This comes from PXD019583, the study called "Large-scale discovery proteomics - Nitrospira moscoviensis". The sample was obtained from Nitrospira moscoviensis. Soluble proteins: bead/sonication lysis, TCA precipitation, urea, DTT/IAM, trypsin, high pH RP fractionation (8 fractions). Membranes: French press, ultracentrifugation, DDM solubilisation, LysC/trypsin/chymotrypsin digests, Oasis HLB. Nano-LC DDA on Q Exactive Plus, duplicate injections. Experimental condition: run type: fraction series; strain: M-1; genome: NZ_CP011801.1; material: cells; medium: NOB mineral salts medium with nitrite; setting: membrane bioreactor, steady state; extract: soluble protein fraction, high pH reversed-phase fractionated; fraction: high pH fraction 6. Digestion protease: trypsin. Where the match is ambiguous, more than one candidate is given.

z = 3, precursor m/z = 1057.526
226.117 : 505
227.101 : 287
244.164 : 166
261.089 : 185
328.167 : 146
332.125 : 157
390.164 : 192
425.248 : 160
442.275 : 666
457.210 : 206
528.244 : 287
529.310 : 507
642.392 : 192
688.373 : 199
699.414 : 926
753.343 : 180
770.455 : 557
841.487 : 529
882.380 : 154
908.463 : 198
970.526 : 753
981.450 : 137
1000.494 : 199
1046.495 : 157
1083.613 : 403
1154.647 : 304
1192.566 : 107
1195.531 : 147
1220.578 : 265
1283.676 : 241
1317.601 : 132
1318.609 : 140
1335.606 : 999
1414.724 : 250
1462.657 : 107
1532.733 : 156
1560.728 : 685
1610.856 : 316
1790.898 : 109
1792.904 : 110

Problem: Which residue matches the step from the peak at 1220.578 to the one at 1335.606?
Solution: The separation is 115.028, consistent with aspartate (D) at residue mass 115.027.

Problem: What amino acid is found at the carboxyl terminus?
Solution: That is arginine (R).

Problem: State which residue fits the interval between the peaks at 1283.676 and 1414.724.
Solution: Spacing 131.048 -> methionine (M), residue mass 131.040.

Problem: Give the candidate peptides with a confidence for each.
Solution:
1. TLANSLRDEGYDPQPVMEAIEAAGLSPAVR: very strong, 99%

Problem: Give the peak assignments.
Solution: {"442.28": "y4", "529.31": "y5", "642.39": "y6", "699.41": "y7", "770.46": "y8", "841.49": "y9", "970.53": "y10", "1083.61": "y11", "1154.65": "y12", "1283.68": "y13", "1414.72": "y14", "1610.86": "y16", "1000.49": "b9", "1220.58": "b11", "1335.61": "b12", "1560.73": "b14", "425.25": "y4-17", "1317.60": "b12-18", "1318.61": "b12-17", "1192.57": "b22-17^2", "1532.73": "a14", "226.12": "int PQ", "261.09": "int ME", "328.17": "int PVM", "332.13": "int MEA", "457.21": "int PVME", "528.24": "int PVMEA"}